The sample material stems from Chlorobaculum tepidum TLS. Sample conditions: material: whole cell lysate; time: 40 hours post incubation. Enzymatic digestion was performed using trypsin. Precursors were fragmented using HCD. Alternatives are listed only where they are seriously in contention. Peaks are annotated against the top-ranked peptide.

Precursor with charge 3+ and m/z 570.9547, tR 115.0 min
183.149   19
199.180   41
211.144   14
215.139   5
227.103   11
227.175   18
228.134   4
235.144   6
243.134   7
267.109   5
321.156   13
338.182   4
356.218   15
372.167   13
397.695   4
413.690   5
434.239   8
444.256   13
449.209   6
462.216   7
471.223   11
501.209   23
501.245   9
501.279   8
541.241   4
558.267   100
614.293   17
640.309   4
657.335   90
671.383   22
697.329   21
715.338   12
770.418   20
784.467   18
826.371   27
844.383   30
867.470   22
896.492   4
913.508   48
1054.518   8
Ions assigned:
338.182	y2
501.245	y3
558.267	y4
657.335	y5
770.418	y6
867.470	y7
434.239	y7²⁺
372.167	b3
501.209	b4
614.293	b5
715.338	b6
844.383	b7
471.223	b8²⁺
1054.518	b9
321.156	y2-NH3
541.241	y4-NH3
640.309	y5-NH3
697.329	b6-H2O
826.371	b7-H2O
413.690	b7-H2O²⁺
462.216	b8-H2O²⁺
183.149	internal PL-CO
211.144	internal PL
215.139	internal LT
227.103	internal EP
243.134	internal EL
267.109	internal HE
ID: AYHELTEPLVGYYR, near certain
Calculated mass: 1709.8413 Da; Explained intensity: 71%; Bonds covered: 10 of 13; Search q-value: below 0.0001; From protein: Adenylate kinase (adk, Q8KD69); Position in protein: 170-183; Taxon: Chlorobaculum tepidum; Observed mass: 1709.842 Da; Residues whose order the peaks leave open: A1-H3, Y13-R14